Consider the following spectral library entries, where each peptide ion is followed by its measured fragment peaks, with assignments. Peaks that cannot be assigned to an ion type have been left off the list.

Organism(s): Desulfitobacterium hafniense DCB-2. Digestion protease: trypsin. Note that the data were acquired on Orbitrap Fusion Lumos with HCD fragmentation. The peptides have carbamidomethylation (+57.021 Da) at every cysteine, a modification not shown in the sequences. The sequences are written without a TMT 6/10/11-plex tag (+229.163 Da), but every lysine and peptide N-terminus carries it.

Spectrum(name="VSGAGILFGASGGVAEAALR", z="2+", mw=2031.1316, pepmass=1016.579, peaks=[(230.171,999,"tag ion"),(601.354,676,"b5"),(714.439,603,"b6"),(1205.633,569,"y13"),(329.241,507,"b1"),(301.246,455,"a1"),(1318.717,454,"y14"),(827.523,436,"b7"),(1058.563,428,"y12"),(430.279,401,"y4"),(175.120,397,"y1"),(1703.912,329,"y19"),(544.333,286,"b4"),(974.592,276,"b8"),(686.445,240,"a6"),(516.338,233,"a4"),(473.295,224,"b3"),(416.273,213,"b2"),(1488.822,195,"y16"),(930.505,161,"y10"),(1102.650,140,"b10"),(1616.883,127,"y18"),(1031.613,117,"b9"),(843.472,111,"y9"),(1007.571,105,"prec-H2O^2"),(158.093,92,"y1-NH3"),(1303.726,89,"b13"),(272.126,88,"internal-AEA"),(559.323,88,"y5"),(271.178,82,"y2-NH3"),(120.081,75,"immonium F"),(1189.680,67,"b11"),(273.121,63,"internal-SGAG"),(1559.859,63,"y17"),(1001.541,63,"y11"),(786.450,58,"y8"),(799.532,58,"a7"),(1431.805,56,"y15"),(1602.866,55,"b16"),(729.432,55,"y7"),(630.359,53,"y6"),(202.083,46,"internal-SGG"),(359.243,44,"y3"),(388.279,43,"a2"),(288.205,41,"y2"),(318.183,41,"internal-LFG"),(201.088,38,"internal-AE"),(299.173,38,"internal-GAGI"),(541.312,37,"y5-H2O"),(573.356,34,"a5"),(157.109,29,"y1-H2O"),(112.087,23,"immonium R-NH3")])
Confidence: 0.99

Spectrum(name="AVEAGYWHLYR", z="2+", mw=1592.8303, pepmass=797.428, peaks=[(230.171,999,"tag ion"),(820.445,908,"b6"),(110.072,883,"immonium H"),(301.209,768,"b1"),(159.092,541,"immonium W"),(657.381,530,"b5"),(273.214,475,"a1"),(175.120,472,"y1"),(1006.524,454,"b7"),(529.322,405,"b3"),(251.152,379,"internal-HL"),(792.450,326,"a6"),(400.278,323,"b2"),(600.359,226,"b4"),(1065.532,223,"y8"),(223.156,215,"internal-HL-CO"),(324.147,214,"internal-WH"),(136.076,199,"immonium Y"),(338.184,178,"y2"),(372.283,165,"a2"),(978.529,146,"a7"),(451.268,133,"y3"),(571.302,128,"y4-NH3"),(1194.574,126,"y9"),(321.157,125,"y2-NH3"),(501.326,122,"a3"),(588.328,119,"y4"),(437.232,103,"internal-WHL"),(994.494,103,"y7"),(1293.643,95,"y10"),(249.161,95,"internal-LY-CO"),(774.409,81,"y5"),(296.152,76,"internal-WH-CO"),(1143.584,74,"b8"),(434.242,73,"y3-NH3"),(158.093,71,"y1-NH3"),(487.211,62,"internal-YWH"),(229.119,61,"internal-VE"),(757.380,57,"y5-NH3"),(414.215,51,"internal-HLY"),(572.362,48,"a4"),(544.233,43,"internal-GYWH"),(421.174,40,"internal-EAGY"),(277.157,38,"internal-LY")])
Confidence: 0.99

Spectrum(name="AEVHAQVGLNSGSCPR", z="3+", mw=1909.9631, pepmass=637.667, peaks=[(529.322,999,"b3"),(333.694,963,"b4^2"),(947.441,710,"y9"),(110.072,604,"immonium H"),(430.253,568,"b2"),(433.243,419,"b6^2"),(777.335,345,"y7"),(1046.510,327,"y10"),(369.213,325,"b5^2"),(666.381,247,"b4"),(663.292,189,"y6"),(255.147,177,"y2-NH3"),(737.419,174,"b5"),(501.327,165,"a3"),(1174.568,136,"y11"),(890.419,129,"y8"),(576.259,111,"y5"),(272.173,106,"y2"),(1245.606,93,"y12"),(1157.546,88,"y11-NH3"),(511.288,82,"b8^2"),(402.258,76,"a2"),(760.309,76,"y7-NH3"),(930.417,72,"y9-NH3"),(200.104,69,"internal-AQ"),(415.178,58,"y3-NH3"),(301.209,55,"b1"),(865.478,42,"b6"),(209.104,41,"internal-HA"),(101.072,41,"immonium Q"),(482.777,40,"b7^2"),(175.120,39,"y1"),(237.136,32,"internal-VH"),(230.171,32,"tag ion"),(1029.488,28,"y10-NH3"),(285.157,27,"internal-QVG"),(432.205,27,"y3"),(200.140,27,"internal-QV-CO"),(519.238,26,"y4"),(228.136,25,"internal-QV"),(1228.582,24,"y12-NH3"),(133.044,23,"immonium C(cam)"),(502.776,21,"b8-NH3^2"),(1156.560,20,"y11-H2O"),(709.424,20,"a5"),(158.093,19,"y1-NH3"),(929.431,19,"y9-H2O"),(273.214,18,"a1"),(759.323,18,"y7-H2O"),(202.083,18,"internal-NS"),(337.164,17,"internal-HAQ"),(308.174,16,"internal-VHA"),(646.266,15,"y6-NH3"),(360.208,14,"b5-H2O^2"),(1028.500,14,"y10-H2O"),(964.547,14,"b7"),(837.482,14,"a6"),(346.138,14,"internal-NSGS"),(645.281,13,"y6-H2O"),(181.109,12,"internal-HA-CO"),(1021.571,11,"b8"),(436.233,11,"internal-VHAQ")])
Confidence: 0.99

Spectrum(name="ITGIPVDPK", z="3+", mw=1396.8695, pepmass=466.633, peaks=[(473.331,999,"y2"),(501.326,749,"b3"),(230.171,715,"tag ion"),(376.278,584,"y1"),(614.410,523,"b4"),(586.415,311,"a4"),(343.256,190,"b1"),(312.157,172,"internal-PVD"),(237.169,160,"y2^2"),(444.305,123,"b2"),(588.359,112,"y3"),(315.261,99,"a1"),(687.428,32,"y4")])
Confidence: 0.99

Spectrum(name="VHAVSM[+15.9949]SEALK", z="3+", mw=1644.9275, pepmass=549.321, peaks=[(537.338,999,"b3"),(376.278,966,"y1"),(466.301,902,"b2"),(560.400,801,"y3"),(489.363,772,"y2"),(233.654,588,"b2^2"),(230.171,554,"tag ion"),(353.218,491,"b5-H2O^2"),(269.173,466,"b3^2"),(636.407,440,"b4"),(776.476,398,"y5"),(329.241,364,"b1"),(110.072,306,"immonium H"),(362.223,291,"b5^2"),(318.707,215,"b4^2"),(689.443,214,"y4"),(235.076,204,"internal-SM[+15.9949]"),(723.440,180,"b5"),(946.545,169,"y7-CH4SO"),(426.737,159,"b6-H2O^2"),(470.252,148,"b7-H2O^2"),(301.246,144,"a1"),(705.428,136,"b5-H2O"),(509.343,121,"a3"),(608.411,100,"a4"),(671.433,98,"y4-H2O"),(438.306,96,"a2"),(758.466,89,"y5-H2O"),(435.742,80,"b6^2"),(217.083,75,"internal-SE"),(304.098,73,"internal-SM[+15.9949]S-H2O"),(479.258,68,"b7^2"),(189.088,60,"internal-SE-CO"),(322.109,59,"internal-SM[+15.9949]S"),(270.110,56,"internal-SEA-H2O"),(199.072,53,"internal-SE-H2O"),(859.513,47,"y6-CH4SO"),(288.121,45,"internal-SEA"),(217.065,44,"internal-SM[+15.9949]-H2O"),(187.109,43,"internal-VS"),(209.104,39,"internal-HA"),(695.446,38,"a5"),(535.275,37,"b8-H2O^2 iso1"),(102.056,32,"immonium E"),(245.183,31,"y2^2"),(534.775,28,"b8-H2O^2")])
Confidence: 0.99